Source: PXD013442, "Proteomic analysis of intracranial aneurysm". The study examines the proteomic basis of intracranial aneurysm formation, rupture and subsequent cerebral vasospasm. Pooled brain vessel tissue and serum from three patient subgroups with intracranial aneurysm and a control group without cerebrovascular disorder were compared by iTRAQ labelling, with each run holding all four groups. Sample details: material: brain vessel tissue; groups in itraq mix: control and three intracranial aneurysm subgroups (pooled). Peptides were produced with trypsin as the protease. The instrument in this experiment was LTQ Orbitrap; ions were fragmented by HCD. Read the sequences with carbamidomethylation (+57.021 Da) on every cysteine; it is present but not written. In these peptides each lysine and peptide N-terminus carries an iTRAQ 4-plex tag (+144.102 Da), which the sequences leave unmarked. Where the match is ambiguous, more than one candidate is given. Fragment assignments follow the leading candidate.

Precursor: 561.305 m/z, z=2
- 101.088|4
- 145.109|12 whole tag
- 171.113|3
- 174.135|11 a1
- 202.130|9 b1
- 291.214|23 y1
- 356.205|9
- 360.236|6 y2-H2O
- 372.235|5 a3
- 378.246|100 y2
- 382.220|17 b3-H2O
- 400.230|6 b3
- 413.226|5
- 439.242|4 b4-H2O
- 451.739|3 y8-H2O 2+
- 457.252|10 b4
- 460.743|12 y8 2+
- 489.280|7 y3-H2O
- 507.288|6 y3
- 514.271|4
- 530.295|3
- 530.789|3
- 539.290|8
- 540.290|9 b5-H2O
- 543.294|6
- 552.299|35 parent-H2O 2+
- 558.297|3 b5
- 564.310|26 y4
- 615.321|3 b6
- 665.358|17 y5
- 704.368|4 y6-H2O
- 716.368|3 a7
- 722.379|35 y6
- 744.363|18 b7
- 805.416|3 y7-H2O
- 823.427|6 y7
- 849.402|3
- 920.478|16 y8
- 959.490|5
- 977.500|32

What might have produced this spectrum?
GPTGTGESK
Reliability: secure
Not ruled out: nothing close